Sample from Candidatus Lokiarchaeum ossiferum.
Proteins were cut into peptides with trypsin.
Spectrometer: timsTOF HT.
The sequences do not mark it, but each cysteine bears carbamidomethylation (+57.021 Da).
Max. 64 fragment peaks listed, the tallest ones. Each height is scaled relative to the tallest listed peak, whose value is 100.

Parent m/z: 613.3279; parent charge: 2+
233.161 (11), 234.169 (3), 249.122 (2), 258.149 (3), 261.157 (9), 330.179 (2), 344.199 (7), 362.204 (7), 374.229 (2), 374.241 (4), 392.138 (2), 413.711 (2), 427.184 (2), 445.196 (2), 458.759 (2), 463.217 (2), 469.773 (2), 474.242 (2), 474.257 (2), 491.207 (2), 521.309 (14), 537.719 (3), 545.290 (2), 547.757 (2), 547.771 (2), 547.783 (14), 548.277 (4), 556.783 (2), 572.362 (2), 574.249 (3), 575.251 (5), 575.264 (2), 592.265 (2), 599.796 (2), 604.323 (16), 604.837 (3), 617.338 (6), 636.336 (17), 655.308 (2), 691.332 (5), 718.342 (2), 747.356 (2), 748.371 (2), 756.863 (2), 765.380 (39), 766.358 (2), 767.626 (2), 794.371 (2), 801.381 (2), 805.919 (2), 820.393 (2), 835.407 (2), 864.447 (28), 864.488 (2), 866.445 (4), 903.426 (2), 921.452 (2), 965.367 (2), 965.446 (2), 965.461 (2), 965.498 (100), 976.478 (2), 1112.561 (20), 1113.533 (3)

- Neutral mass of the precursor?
  Multiplying (m/z − 1.00728) by 2 gives a neutral mass of 1224.641 Da.

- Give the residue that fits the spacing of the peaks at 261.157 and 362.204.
  Observed 101.047, residue mass 101.048, matched to threonine (T).

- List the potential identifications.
  IFTVEDFVQK
Certainty: near certain

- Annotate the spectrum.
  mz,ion
233.161,a2
249.122,int. FT
258.149,y2-NH3
261.157,b2
344.199,b3-H2O
362.204,b3
374.241,y3
445.196,int. TVED
474.242,y8-H2O++
521.309,y4
547.783,y9-H2O++
548.277,y9-NH3++
556.783,y9++
604.323,parent-H2O++
636.336,y5
747.356,y6-H2O
765.380,y6
864.447,y7
965.498,y8
1112.561,y9

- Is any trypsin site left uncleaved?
  No site was missed.

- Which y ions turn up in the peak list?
  y3, y4, y5, y6, y7, y8 and y9.